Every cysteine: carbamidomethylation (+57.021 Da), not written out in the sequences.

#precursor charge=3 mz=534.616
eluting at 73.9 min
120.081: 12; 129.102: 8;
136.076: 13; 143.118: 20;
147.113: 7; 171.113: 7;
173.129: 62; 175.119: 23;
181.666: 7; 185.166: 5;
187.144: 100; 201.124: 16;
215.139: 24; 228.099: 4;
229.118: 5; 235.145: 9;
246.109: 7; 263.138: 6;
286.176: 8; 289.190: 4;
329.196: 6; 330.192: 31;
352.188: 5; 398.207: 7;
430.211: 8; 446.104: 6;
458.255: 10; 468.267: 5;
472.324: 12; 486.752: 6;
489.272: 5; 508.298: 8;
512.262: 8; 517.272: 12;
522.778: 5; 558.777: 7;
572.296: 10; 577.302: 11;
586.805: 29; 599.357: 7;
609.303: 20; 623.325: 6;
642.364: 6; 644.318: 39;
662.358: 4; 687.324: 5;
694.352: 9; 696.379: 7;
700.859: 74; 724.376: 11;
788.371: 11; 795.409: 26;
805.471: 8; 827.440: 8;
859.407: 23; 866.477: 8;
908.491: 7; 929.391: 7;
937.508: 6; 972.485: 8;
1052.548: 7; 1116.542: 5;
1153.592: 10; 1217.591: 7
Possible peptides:
  TIAVTGSIATDHLM[+15.9949]R (very strong)
PTMs: oxidation on M14
Chemical formula: C67H116N20O23S
Theoretical neutral mass: 1600.8243 Da
Explained intensity: 44%
Protein: Adenosine kinase (adoK, P9WID5)
Protein positions: 2-16
Taxon: Mycobacterium tuberculosis
Neutral mass: 1600.826 Da
Ions assigned: a2 187.144 | y7-CH4SO 795.409 | b2 215.139 | y7 859.407 | y1 175.119 | y11++ 609.303 | y6 788.371 | y6-CH4SO 724.376 | y11-CH4SO++ 577.302 | y11-CH4SO 1153.592 | y4 572.296 | y13++ 694.352 | b3 286.176 | y7++ 430.211 | y8 972.485 | y4-CH4SO 508.298 | y7-CH4SO++ 398.207 | y11 1217.591 | y10++ 558.777 | y8-CH4SO 908.491 | y10-CH4SO 1052.548 | TGS internal 246.109 | y5-CH4SO 623.325 | y8++ 486.752 | y5 687.324 | y10 1116.542 | TGS-H2O internal 228.099 | y13-CH4SO++ 662.358

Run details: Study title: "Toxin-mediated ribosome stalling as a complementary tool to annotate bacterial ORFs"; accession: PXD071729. The biological material was derived from Mycobacterium tuberculosis H37Rv. The protease here was trypsin. These spectra were measured on Orbitrap Eclipse.